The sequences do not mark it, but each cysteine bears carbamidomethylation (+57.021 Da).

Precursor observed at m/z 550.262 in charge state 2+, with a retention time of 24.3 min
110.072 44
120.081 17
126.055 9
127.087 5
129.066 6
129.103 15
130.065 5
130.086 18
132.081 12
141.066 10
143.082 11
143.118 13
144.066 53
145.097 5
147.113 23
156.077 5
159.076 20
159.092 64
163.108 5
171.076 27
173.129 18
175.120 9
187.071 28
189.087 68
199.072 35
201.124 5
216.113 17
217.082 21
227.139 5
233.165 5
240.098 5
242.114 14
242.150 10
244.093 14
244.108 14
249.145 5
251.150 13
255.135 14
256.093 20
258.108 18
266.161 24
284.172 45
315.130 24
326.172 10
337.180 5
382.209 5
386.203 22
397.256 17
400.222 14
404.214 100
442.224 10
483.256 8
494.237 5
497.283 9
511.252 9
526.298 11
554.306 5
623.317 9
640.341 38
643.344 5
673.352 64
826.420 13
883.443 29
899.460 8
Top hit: DTGWNELHK
ID confidence: 99%
Modified residues: none
Chemical formula: C48H70N14O16
Theoretical neutral mass: 1098.5094 Da
Intensity explained: 50%
Backbone bonds with an ion: 7 of 8
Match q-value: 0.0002
Protein: Spectrin beta chain, non-erythrocytic 1 (SPTBN1, Q01082)
Position in protein: 1148-1156
Species: Homo sapiens
Precursor neutral mass: 1098.509 Da
Matched peaks: 189.087 = a2, 159.092 = imm(W), 284.172 = y2, 110.072 = imm(H), 640.341 = y5, 199.072 = b2-H2O, 883.443 = y7, 266.161 = y2-H2O, 147.113 = y1, 217.082 = b2, 159.076 = TG internal, 256.093 = b3-H2O, 130.086 = y1-NH3, 397.256 = y3, 216.113 = GW-CO internal, 129.103 = y1-H2O, 244.093 = NE internal, 244.108 = GW internal, 826.420 = y6, 251.150 = LH internal, 526.298 = y4, 442.224 = y7++, 141.066 = TG-H2O internal, 623.317 = y5-NH3, 494.237 = NELH internal

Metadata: The sample was taken from Homo sapiens. Digestion: trypsin. MS/MS on Q Exactive HF, fragmentation by HCD.